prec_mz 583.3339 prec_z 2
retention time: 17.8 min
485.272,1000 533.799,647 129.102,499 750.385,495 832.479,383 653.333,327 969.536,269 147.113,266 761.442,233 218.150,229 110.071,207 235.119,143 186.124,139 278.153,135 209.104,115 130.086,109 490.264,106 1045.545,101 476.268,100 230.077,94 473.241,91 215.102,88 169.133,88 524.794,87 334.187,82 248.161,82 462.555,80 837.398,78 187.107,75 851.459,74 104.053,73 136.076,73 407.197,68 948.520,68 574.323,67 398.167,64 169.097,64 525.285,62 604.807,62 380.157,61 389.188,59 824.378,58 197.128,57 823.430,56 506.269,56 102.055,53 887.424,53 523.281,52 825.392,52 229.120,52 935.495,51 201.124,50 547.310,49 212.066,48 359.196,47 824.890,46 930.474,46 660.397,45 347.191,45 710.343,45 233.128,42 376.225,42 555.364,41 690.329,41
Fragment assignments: imm E 102.055 | imm H 110.071 | y1-H2O 129.102 | y1-NH3 130.086 | y1 147.113 | a2 169.133 | b2 197.128 | y2-NH3 201.124 | int(HA) 209.104 | y2 218.150 | int(PH) 235.119 | b3 334.187 | y3 347.191 | y9-H2O++ 476.268 | y9++ 485.272 | b5 506.269 | y10-H2O++ 524.794 | y10-NH3++ 525.285 | y10++ 533.799 | y5 547.310 | p-H2O++ 574.323 | y6 660.397 | y7 761.442 | y8 832.479 | b9 948.520 | y9 969.536
Best hit: VPHATLSIEAK - confident
PTMs: none
Theoretical neutral mass: 1164.6503 Da
Mass error: +2.5 ppm
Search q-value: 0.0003
Organism: Cellulophaga lytica
Neutral mass: 1164.653 Da
Peptide ends: one end was not made by the enzyme
Order taken from the database: S7-I8

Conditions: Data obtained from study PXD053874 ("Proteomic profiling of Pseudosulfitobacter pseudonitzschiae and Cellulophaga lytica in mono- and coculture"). The study covers Cellulophaga lytica and Pseudosulfitobacter pseudonitzschiae. Recorded for this sample: material: cells from agar colonies; medium: RMAR agar (1.2% agar). Protease: trypsin. Instrument: Orbitrap Exploris 480; fragmentation: HCD.